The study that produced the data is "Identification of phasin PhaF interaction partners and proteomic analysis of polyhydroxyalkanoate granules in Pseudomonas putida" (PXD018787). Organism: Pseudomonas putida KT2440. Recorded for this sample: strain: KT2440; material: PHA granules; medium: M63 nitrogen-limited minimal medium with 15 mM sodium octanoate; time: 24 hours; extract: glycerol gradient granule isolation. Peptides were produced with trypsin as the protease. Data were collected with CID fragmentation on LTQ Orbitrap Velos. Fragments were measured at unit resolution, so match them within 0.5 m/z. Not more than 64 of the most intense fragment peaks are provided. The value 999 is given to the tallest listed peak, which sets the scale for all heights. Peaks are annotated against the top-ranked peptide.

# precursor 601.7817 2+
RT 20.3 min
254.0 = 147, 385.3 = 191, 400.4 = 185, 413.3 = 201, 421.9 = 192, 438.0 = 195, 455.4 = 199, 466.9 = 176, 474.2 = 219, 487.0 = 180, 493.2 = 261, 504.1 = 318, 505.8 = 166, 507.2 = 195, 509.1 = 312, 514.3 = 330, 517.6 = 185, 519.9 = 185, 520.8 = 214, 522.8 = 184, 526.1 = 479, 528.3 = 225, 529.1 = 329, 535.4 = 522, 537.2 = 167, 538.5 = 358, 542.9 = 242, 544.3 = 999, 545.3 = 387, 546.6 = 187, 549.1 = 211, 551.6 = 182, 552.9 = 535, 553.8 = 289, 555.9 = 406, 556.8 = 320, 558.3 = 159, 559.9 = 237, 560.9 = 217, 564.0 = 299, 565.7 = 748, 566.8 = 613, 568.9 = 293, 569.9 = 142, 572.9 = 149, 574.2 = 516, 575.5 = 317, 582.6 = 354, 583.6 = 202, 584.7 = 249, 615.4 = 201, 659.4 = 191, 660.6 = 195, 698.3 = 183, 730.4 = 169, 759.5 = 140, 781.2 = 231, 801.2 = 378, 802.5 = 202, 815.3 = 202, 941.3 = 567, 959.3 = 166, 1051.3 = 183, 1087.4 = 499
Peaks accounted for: y4 474.2, y7 +AGG 659.4, y8 +A 730.4, y9 +A 801.2, y12^2 +SGQ 537.2, b11 959.3, b12 +K 1087.4, b6-H2O 526.1, b11-H2O 941.3, b6 or b12^2 544.3
Sequences that fit:
1) ESGQAAAGGETKP: firm
Mods: none | Molecular formula: C48H79N15O21 | Theoretical neutral mass: 1201.5575 Da | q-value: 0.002 | Organism: Pseudomonas putida